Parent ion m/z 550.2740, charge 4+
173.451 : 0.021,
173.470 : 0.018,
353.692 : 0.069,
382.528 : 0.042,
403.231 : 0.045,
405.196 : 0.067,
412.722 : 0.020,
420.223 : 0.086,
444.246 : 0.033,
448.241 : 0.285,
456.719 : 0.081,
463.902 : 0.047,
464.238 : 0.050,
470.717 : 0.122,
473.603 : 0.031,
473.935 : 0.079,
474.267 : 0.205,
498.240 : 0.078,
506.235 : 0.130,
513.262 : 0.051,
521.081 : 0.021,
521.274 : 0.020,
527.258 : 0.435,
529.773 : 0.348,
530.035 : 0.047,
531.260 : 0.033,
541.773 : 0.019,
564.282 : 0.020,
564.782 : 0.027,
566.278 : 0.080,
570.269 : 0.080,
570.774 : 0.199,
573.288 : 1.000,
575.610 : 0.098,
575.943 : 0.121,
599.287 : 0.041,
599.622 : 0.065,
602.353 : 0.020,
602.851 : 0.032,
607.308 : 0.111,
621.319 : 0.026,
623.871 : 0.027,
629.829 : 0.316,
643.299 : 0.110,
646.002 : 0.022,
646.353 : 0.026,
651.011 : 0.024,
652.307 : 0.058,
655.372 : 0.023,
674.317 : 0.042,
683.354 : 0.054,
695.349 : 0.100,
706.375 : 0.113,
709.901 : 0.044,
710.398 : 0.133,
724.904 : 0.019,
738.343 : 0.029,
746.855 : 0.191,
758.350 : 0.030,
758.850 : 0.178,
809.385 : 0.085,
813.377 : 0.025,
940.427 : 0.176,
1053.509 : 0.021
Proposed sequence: KSDIYVCMISYAHNVAAQGK (prob. 0.99)
PTMs: none
Precursor error: +0.4 ppm
Bond coverage: 12 of 19
Protein: Rab GDP dissociation inhibitor alpha (Gdi1, P50396)
Location: 329-348
Species: Mus musculus
Neutral mass: 2197.067 Da
Assigned peaks: b6++ (353.692) | y11+++ (382.528) | y4 (403.231) | b7++ (405.196) | y8++ (412.722) | y12+++ (420.223) | b4 (444.246) | y9++ (448.241) | y13+++ (463.902) | y13+++ isotope (464.238) | b8++ (470.717) | y5 (474.267) | y14+++ (498.240) | b9++ (527.258) | y10++ (529.773) | y15+++ (531.260) | y11-H2O++ (564.282) | y11-H2O++ isotope (564.782) | b10++ (570.774) | y11++ (573.288) | b15+++ (575.610) | b15+++ isotope (575.943) | b16+++ (599.287) | b16+++ isotope (599.622) | b5 (607.308) | y12-NH3++ (621.319) | y12++ (629.829) | b11-H2O++ (643.299) | b11++ (652.307) | y13++ (695.349) | b6 (706.375) | y14-NH3++ (738.343) | y14++ (746.855) | b7 (809.385) | b14++ (813.377) | b8 (940.427) | b9 (1053.509)

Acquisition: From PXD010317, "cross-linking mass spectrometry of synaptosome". Origin (species): Mus musculus. Sample details: run type: fraction series; strain: C57BL/6; material: hippocampus; extract: synaptosome fraction; treatment: DSSO cross-linking; fraction: SCX fraction 19. Enzymatic digestion was performed using trypsin. Run on LTQ Orbitrap Elite, fragmented with CID.